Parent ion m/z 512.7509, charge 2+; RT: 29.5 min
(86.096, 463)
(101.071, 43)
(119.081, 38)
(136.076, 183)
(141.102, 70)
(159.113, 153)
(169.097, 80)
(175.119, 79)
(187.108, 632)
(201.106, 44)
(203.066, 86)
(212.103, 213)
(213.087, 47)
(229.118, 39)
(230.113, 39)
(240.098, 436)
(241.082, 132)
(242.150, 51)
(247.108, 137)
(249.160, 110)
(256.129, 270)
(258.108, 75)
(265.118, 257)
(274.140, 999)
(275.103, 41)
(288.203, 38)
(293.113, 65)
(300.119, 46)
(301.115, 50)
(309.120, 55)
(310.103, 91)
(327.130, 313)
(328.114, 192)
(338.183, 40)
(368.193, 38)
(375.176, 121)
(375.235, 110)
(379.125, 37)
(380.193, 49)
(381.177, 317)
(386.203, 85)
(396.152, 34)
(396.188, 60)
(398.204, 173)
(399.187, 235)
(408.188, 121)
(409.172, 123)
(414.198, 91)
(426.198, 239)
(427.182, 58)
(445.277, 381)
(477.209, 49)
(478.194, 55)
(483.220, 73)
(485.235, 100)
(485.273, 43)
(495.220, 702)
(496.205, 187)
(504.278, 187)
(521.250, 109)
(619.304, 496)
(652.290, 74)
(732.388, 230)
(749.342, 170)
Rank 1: EYIDESLR
P(correct): 0.99
Mods: none | Formula: C44H69N11O17 | Matched intensity: 21% | Cleavages seen: 6 of 7 | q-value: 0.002 | Source protein: ATP synthase subunit b (atpF, A0A2M8MAV3) | Order not shown by the fragments: E1-Y2
Peak identities: 86.10 is immonium L/I, 136.08 is immonium Y, 175.12 is y1, 265.12 is a2, 275.10 is b2-H2O, 288.20 is y2, 293.11 is b2, 375.24 is y3, 504.28 is y4, 619.30 is y5, 732.39 is y6

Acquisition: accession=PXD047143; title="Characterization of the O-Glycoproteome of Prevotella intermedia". Source species: Prevotella intermedia ATCC 25611 = DSM 20706. Sample conditions: strain: ATCC 25611. Digestion was done with trypsin. These spectra were measured on Orbitrap Fusion Lumos.